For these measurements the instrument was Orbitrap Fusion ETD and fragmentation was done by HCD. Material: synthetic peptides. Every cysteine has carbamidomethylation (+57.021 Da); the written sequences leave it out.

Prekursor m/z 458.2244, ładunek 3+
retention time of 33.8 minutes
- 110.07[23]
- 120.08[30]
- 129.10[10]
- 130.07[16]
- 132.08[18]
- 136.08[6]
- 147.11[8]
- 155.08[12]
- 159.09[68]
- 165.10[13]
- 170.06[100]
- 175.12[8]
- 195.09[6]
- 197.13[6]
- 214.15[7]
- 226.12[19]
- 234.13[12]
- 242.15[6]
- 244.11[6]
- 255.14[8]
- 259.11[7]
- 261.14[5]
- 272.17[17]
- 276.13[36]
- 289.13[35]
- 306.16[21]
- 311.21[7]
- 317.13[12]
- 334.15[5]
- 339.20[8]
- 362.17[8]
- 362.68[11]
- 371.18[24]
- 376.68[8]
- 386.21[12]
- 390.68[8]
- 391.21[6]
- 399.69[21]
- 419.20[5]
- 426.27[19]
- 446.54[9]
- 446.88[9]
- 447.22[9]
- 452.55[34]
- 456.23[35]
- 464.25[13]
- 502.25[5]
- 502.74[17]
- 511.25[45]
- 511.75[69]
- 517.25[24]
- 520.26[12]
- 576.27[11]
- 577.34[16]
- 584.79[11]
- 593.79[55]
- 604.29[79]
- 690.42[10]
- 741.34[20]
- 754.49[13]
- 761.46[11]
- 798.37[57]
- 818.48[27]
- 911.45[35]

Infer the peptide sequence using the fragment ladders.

Precursor m/z 458.2244 at 3+ works out to 1371.651 Da neutral mass.

The y ions, taken from the C-terminus, build up from water plus a proton (19.018):
y1 175.12: +156.10 = R
y2 272.17: +97.05 = P
y3 386.21: +114.04 = N
y4 517.25: +131.04 = M
y5 604.29: +87.04 = S
y6 741.34: +137.05 = H
y7 798.37: +57.03 = G
y8 911.45: +113.08 = L/I
Taking the last y ion from MH+ leaves 461.21 = a gap (residues unknown)

The steps fix <gap 461.21>LGHSMNPR, where a mass stands for residues that they leave open. L is written for L/I.

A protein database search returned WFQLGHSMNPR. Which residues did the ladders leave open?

WFQ accounts for the 461.21 gap (calc. 461.206).
The peptide's calculated mass is 1371.651 Da.

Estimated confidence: 99%
Fragment assignments:
  604.29 y5
  511.75 y9-NH3 2+
  159.09 W immonium
  798.37 y7
  593.79 y10 2+
  511.25 y9-H2O 2+
  276.13 internal FQ
  911.45 y8
  456.23 y8 2+
  452.55 precursor-NH3 3+
  120.08 F immonium
  371.18 y6 2+
  517.25 y4
  110.07 H immonium
  306.16 a2
  399.69 y7 2+
  741.34 y6
  272.17 y2
  386.21 y3
  520.26 y9 2+
  584.79 y10-H2O 2+
  447.22 y8-H2O 2+
  255.14 y2-NH3
  175.12 y1
  390.68 y7-H2O 2+
  376.68 b6-NH3 2+
  362.17 y6-H2O 2+
  214.15 internal QL-CO
  195.09 internal GH
  242.15 internal QL
  334.15 b2